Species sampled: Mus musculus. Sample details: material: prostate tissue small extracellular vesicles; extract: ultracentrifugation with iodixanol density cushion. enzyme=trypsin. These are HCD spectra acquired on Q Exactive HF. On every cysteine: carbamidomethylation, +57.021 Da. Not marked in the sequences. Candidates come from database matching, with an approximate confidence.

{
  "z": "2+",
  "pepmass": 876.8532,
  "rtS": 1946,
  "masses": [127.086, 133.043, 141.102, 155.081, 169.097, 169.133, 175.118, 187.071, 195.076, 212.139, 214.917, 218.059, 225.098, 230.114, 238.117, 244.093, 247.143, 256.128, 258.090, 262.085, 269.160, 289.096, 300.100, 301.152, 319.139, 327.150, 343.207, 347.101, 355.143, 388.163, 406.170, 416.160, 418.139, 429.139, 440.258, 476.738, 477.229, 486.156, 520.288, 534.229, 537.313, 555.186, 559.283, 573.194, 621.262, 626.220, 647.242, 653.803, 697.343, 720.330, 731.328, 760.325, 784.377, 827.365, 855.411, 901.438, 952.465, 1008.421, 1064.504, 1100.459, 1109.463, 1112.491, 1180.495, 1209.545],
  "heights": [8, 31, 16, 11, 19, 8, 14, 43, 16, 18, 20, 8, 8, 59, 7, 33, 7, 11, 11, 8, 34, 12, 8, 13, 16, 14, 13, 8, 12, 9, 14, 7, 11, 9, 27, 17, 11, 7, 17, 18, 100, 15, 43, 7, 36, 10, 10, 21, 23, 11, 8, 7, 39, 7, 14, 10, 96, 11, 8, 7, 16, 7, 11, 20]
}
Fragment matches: y2 +HY at 319.139 | y3 +S at 406.170 | b2 +TQ at 230.114 | b3 +A at 301.152 | b6 +GCE at 647.242 | b7 +I at 760.325 | y3-H2O at 388.163 | b10-H2O at 1100.459 | C(cam) immonium at 133.043
Proposed sequence: TQAGCEITCPDNSHY
Est. probability: 0.65